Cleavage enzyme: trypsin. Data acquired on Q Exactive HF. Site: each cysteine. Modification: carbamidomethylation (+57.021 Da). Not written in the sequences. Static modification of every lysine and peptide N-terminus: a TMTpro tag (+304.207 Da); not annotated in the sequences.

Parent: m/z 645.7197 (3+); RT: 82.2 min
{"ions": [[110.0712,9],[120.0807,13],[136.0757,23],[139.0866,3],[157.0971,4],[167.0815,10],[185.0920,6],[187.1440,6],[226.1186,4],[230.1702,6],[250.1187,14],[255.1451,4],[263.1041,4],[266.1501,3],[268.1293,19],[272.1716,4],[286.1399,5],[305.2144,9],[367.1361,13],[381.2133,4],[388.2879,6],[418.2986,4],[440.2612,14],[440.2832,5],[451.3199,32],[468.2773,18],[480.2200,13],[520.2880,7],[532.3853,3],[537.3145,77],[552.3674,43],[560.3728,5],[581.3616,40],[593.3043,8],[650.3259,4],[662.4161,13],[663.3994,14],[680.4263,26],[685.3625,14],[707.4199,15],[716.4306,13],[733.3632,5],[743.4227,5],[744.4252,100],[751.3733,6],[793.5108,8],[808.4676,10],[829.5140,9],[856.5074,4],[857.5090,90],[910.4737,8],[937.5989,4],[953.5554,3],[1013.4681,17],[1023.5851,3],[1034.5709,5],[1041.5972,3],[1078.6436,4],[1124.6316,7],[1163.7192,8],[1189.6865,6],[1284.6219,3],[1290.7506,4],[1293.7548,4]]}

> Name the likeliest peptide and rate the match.
1) YLYLPSTLQTK: 0.99

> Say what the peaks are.
136.08: Y immonium, 157.10: internal PS-CO, 167.08: internal PS-H2O, 185.09: internal PS, 268.13: internal PST-H2O, 286.14: internal PST, 305.21: intact tag, 440.28: a1, 451.32: y1, 468.28: b1, 552.37: y2, 581.36: b2, 662.42: y3-H2O, 663.40: y3-NH3, 680.43: y3, 716.43: a3, 744.43: b3, 793.51: y4, 829.51: a4, 857.51: b4, 1023.59: b6-H2O, 1041.60: b6, 1078.64: y7, 1124.63: b7-H2O

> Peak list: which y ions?
y1, y2, y3, y4 and y7.